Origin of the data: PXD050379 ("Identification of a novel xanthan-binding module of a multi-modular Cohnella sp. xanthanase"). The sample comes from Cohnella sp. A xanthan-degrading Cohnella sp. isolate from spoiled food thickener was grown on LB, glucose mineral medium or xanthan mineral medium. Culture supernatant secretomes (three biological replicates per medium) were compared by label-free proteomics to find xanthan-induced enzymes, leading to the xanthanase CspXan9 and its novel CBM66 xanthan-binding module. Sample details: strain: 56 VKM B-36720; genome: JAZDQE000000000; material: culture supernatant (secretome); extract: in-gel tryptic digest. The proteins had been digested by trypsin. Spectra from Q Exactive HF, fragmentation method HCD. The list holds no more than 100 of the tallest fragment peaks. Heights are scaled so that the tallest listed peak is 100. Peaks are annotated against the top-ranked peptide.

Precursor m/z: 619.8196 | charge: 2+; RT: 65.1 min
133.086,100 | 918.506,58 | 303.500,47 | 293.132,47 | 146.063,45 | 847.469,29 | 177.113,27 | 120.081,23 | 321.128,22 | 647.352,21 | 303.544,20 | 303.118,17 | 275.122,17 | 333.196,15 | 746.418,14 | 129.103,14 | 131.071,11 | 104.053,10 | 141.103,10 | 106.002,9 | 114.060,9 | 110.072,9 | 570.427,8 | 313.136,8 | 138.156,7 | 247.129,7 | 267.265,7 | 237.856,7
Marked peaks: {"y2 +WK": 333.196, "y5 +SNI": 647.352, "y6 +V": 746.418, "y7 +T": 847.469, "y8 +A": 918.506, "b2 +[+42.0106]-MF": 321.128, "y1-H2O": 129.103, "b2-H2O": 303.118, "a1": 146.063, "a2": 293.132, "imm(M)": 104.053, "imm(F)": 120.081}
First choice: [+42.0106]-MFATVSNIWK
Est. probability: 0.99
Modifications: acetylation on the N-terminus
Calculated monoisotopic mass: 1237.6165 Da
Error: +6.5 ppm
Intensity explained: 51%
Bond coverage: 5 of 9
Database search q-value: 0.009
Residues the ladder does not order: M1-F2, S6-I8, W9-K10